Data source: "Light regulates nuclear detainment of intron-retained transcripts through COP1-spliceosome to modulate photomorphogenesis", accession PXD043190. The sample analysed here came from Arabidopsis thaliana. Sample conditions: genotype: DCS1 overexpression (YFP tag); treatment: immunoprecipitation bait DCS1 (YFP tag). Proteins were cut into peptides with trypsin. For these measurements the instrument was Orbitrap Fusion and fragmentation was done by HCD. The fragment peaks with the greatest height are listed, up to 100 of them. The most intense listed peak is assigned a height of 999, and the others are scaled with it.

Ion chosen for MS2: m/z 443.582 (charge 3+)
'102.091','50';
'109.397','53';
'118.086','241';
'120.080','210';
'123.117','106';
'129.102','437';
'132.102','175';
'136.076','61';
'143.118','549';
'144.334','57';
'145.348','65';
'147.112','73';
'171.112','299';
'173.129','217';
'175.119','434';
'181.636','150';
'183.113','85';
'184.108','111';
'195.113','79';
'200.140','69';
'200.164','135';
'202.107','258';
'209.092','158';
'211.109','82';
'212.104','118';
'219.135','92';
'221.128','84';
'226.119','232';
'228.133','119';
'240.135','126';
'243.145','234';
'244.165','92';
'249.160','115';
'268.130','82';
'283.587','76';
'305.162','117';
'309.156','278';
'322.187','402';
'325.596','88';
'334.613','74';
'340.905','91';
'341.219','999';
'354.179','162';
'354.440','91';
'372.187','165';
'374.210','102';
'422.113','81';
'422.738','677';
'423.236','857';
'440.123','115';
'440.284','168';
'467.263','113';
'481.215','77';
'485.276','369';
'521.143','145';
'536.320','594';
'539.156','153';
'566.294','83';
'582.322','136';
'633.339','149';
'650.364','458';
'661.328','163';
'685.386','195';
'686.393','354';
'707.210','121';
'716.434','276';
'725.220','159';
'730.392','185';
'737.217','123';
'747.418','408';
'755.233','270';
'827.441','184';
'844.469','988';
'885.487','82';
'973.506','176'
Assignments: 175.119 [y1 +R], 322.187 [y2 +F], 423.236 [y3 +T], 536.320 [y4 +L], 650.364 [y5 +N], 747.418 [y6 +P], 374.210 [y6++], 844.469 [y7 +P], 422.738 [y7++], 973.506 [y8 +E], 228.133 [b2 +LN], 485.276 [b4 +KE], 582.322 [b5 +P], 305.162 [y2-NH3], 633.339 [y5-NH3], 730.392 [y6-NH3], 827.441 [y7-NH3], 211.109 [b2-NH3], 467.263 [b4-H2O], 200.140 [a2], 184.108 [internal PN-CO], 195.113 [internal PP], 212.104 [internal PN], 243.145 [internal NK], 309.156 [internal PPN], 354.179 [internal NKE-H2O], 372.187 [internal NKE], 120.080 [Imm-F]
Putative peptide: LNKEPPNLTFR, probability 0.99
Chemical formula: C60H97N17O17
Calculated monoisotopic mass: 1327.7248 Da
Share of listed intensity explained: 50%
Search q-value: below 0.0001
Organism: Arabidopsis thaliana
Order taken from the database: L1-N2